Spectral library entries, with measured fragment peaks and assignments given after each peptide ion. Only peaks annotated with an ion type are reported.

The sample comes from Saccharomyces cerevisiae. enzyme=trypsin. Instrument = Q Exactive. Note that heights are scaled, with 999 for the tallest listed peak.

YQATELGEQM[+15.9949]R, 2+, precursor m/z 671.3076
• 136.075[999] [imm. Y]
• 986.489[547] [y(9)-CH4SO]
• 292.128[449] [b(2)]
• 1050.477[290] [y(9)]
• 915.447[151] [y(8)-CH4SO]
• 636.274[130] [y(5)]
• 749.360[111] [y(6)]
• 685.363[108] [y(6)-CH4SO]
• 979.439[102] [y(8)]
• 175.118[87] [y(1)]
Reliability: 99%

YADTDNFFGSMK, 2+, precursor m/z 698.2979
• 136.076[999] [imm. Y]
• 104.053[679] [imm. M]
• 207.112[464] [a(2)]
• 120.081[425] [imm. F]
• 129.102[321] [y(1)-H2O]
• 147.112[254] [y(1)]
• 235.106[178] [b(2)]
• 569.273[165] [y(5)]
• 1161.490[154] [y(10)]
• 422.206[140] [y(4)]
• 130.086[125] [y(1)-NH3]
• 1046.449[95] [y(9)]
• 1232.508[78] [y(11)]
• 830.379[71] [y(7)]
• 945.403[69] [y(8)]
• 608.254[62] [y(11)-NH3(2+)]
• 365.183[34] [y(3)]
Reliability: 99%

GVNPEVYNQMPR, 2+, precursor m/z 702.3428
• 1133.544[999] [y(9)]
• 808.378[963] [y(6)]
• 907.446[703] [y(7)]
• 129.103[621] [a(2)]
• 157.097[388] [b(2)]
• 227.103[380] [int(PE)]
• 272.172[377] [y(2)]
• 645.315[375] [y(5)]
• 1036.491[281] [y(8)]
• 326.171[232] [int(PEV)]
• 271.141[226] [b(3)]
• 567.274[206] [y(9)(2+)]
• 199.108[180] [int(PE-CO)]
• 403.215[177] [y(3)]
• 212.103[163] [int(NP)]
• 531.269[137] [y(4)]
• 341.146[123] [int(NPE)]
• 255.145[72] [y(2)-NH3]
• 175.119[61] [y(1)]
• 1018.471[57] [y(8)-H2O]
• 1247.579[50] [y(10)]
• 628.290[45] [y(5)-NH3]
• 440.216[44] [int(VNPE)]
• 480.208[44] [b(5)-NH3]
• 136.076[44] [imm. Y]
Reliability: 99%